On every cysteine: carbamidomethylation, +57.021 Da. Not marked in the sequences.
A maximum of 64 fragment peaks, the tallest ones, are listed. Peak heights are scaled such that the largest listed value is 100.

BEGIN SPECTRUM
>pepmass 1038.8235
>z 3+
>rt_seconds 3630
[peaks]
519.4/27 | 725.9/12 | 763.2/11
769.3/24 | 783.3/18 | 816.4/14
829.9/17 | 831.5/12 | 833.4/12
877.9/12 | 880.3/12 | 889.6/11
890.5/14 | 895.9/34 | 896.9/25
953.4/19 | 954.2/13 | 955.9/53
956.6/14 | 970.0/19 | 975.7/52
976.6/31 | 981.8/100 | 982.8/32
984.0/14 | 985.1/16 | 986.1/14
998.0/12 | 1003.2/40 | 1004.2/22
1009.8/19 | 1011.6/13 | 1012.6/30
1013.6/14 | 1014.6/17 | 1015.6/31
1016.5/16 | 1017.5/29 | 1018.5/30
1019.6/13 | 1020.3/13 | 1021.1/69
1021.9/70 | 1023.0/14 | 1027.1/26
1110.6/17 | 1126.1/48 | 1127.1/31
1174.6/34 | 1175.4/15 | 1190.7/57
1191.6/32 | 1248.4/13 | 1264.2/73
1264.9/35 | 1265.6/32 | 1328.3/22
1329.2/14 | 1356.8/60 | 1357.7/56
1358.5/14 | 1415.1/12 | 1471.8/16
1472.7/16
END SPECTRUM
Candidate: ATTEGQFESQEELVDSNVLPYCNIDKK (99%)
PTMs: only the fixed ones; Theoretical neutral mass: 3113.4499 Da; Precursor error: -0.4 ppm; Share of listed intensity explained: 30%; Precursor neutral mass: 3113.449 Da
Labelled peaks: y8++ (519.4); y13++ (783.3); y15++ +LV (889.6); y17++ +EE (1018.5); y19++ +SQ (1126.1); y20++ +E (1190.7); y21++ +F (1264.2); y22++ +Q (1328.3); y23++ +G (1356.8); y25++ +TE (1471.8); y25+++ (981.8); y26+++ +T (1015.6); b13++ or y12++ (725.9)

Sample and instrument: The peptides come from proteins digested with trypsin. MS/MS fragmentation: CID. Fragment tolerance: 0.5 m/z.